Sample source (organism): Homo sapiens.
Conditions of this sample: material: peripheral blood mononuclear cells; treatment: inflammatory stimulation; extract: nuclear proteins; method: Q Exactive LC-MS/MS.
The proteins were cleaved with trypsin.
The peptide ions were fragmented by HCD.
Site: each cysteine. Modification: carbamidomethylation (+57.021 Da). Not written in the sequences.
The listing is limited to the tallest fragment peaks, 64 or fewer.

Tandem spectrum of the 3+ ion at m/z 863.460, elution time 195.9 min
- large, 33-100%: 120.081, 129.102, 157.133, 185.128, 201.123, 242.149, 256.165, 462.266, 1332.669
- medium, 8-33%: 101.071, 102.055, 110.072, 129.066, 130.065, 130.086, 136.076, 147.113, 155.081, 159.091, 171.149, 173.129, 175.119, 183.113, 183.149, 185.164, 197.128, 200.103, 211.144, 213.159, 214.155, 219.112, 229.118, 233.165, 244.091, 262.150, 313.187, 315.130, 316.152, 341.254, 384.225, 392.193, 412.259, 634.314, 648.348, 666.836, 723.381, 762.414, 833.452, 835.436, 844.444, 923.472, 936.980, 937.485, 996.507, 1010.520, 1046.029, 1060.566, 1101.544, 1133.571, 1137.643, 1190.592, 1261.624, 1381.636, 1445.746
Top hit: IAALQAFADQLIAAGHYAKGDISSR at M+1
Match confidence: highly likely
PTMs: none; Chemical formula: C115H183N33O35; Matched intensity: 73%; Bonds covered: 17 of 24; Source protein: Spectrin alpha chain, non-erythrocytic 1 (SPTAN1, Q13813); Species: Homo sapiens; Neutral mass: 2587.358 Da (M+1 peak); Residues whose order the peaks leave open: I1-A2, L4-Q5, A8-L11, G20-D21, I22-S23
Identified fragments: 101.071 (Q immonium), 110.072 (H immonium), 120.081 (F immonium), 129.066 (int AG), 136.076 (Y immonium), 157.133 (a2), 173.129 (int IS-CO), 175.119 (y1), 183.113 (int IS-H2O), 185.128 (b2), 200.103 (int QA), 201.123 (int IS), 214.155 (int LQ-CO), 219.112 (int AF), 229.118 (int DI), 242.149 (int LQ), 244.091 (int DQ), 256.165 (b3), 262.150 (y2), 313.187 (int ALQ), 315.130 (int ADQ), 316.152 (int DIS), 384.225 (int AALQ), 462.266 (y4), 634.314 (y6), 666.836 (y13(2+)), 723.381 (y14(2+)), 762.414 (y7), 833.452 (y8), 835.436 (y16-NH3(2+)), 936.980 (y18(2+)), 937.485 (y18(2+) 13C), 996.507 (y9), 1010.520 (y19(2+)), 1046.029 (y20(2+)), 1101.544 (y21-NH3(2+)), 1133.571 (y10), 1190.592 (y11), 1261.624 (y12), 1332.669 (y13), 1445.746 (y14)